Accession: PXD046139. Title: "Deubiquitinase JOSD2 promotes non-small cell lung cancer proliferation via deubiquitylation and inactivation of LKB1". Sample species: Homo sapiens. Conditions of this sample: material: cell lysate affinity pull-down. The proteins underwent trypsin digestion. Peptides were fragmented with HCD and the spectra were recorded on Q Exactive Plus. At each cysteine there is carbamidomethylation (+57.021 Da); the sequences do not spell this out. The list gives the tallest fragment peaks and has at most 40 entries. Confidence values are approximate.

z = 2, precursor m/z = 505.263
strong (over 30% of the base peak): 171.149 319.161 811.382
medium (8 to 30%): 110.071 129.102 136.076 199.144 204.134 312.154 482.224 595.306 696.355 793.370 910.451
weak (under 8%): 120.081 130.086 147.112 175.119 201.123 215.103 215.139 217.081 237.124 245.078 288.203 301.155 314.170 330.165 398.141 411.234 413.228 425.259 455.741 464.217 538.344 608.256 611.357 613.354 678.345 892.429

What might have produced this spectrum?
1. VVDTLYDGK (confidence 0.99)

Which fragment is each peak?
129.102 y1-18, 130.086 y1-17, 136.076 immonium Y, 147.112 y1, 171.149 a2, 199.144 b2, 204.134 y2, 215.103 int VD, 215.139 int TL, 217.081 int DT, 312.154 int DTL-18, 314.170 b3, 319.161 y3, 330.165 int DTL, 464.217 y4-18, 482.224 y4, 595.306 y5, 678.345 y6-18, 696.355 y6, 793.370 y7-18, 811.382 y7, 910.451 y8